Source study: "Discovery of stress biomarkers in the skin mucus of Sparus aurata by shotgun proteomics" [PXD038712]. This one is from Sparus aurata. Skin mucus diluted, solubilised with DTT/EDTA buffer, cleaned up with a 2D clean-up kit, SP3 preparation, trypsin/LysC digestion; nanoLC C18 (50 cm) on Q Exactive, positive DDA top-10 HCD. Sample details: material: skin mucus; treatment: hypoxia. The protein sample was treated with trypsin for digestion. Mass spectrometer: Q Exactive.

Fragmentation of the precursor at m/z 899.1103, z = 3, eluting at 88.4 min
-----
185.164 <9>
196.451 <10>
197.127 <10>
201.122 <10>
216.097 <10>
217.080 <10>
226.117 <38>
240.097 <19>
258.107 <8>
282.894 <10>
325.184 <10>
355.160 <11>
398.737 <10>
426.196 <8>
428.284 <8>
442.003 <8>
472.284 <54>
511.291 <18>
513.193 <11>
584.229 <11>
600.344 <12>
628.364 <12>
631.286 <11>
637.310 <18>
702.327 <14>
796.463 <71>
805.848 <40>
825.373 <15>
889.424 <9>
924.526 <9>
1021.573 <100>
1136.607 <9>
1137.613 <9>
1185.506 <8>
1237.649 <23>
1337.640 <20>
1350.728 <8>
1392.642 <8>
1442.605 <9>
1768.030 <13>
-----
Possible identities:
1. EQTDGAQIDTSQAITDPQPVQPSLR, probability 90%
Molecular formula: C112H183N33O44 | Theoretical neutral mass: 2694.3097 Da | Protein match: Calmodulin regulated spectrin associated protein family member 3 (CAMSAP3, A0A671XFQ8) | Protein positions: 186-210 | Organism: Sparus aurata
Labelled peaks: {"y4": 472.28, "y5": 600.34, "y7": 796.46, "y7++": 398.74, "y8": 924.53, "y9": 1021.57, "y9++": 511.29, "y10": 1136.61, "y11": 1237.65, "y12": 1350.73, "b2": 258.11, "b2-H2O": 240.10, "b5-H2O": 513.19, "b6-H2O": 584.23, "b8-H2O": 825.37, "internal-PV": 197.13, "internal-SL": 201.12, "internal-SQ": 216.10, "internal-TD": 217.08, "internal-PQ": 226.12, "internal-QPV": 325.18, "y10 isotope": 1137.61}